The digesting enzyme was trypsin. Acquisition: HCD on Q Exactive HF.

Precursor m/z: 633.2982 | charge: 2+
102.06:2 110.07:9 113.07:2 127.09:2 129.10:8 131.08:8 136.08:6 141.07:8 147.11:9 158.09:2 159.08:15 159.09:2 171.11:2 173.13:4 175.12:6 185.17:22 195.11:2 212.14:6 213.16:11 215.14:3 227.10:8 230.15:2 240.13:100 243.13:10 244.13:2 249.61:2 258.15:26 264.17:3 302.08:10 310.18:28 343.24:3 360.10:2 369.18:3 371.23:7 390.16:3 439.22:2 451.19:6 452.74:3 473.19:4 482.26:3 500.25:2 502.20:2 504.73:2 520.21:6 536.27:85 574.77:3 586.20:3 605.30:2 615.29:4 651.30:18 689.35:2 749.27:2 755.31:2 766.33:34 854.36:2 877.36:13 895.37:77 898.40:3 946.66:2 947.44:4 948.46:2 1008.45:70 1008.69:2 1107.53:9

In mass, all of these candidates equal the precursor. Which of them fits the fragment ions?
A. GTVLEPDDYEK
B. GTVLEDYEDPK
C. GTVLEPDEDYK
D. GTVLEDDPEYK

Best fit: D
A count of matched b and y ions gives 10 for A, 11 for B, 10 for C and 14 for D.

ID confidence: confident, 99%
Fragment annotation:
- 102.06: imm. E
- 129.10: y1-H2O
- 131.08: a2
- 136.08: imm. Y
- 141.07: b2-H2O
- 147.11: y1
- 159.08: b2
- 185.17: int VL-CO
- 213.16: int VL
- 215.14: int LE-CO
- 227.10: int PE
- 230.15: a3
- 240.13: b3-H2O
- 243.13: int LE
- 258.15: b3
- 310.18: y2
- 343.24: a4
- 360.10: int EDD
- 371.23: b4
- 390.16: int PEY
- 439.22: y3
- 473.19: int LEDD
- 482.26: b5-H2O
- 504.73: y8++
- 536.27: y4
- 615.29: b6
- 651.30: y5
- 766.33: y6
- 877.36: y7-H2O
- 895.37: y7
- 1008.45: y8
- 1107.53: y9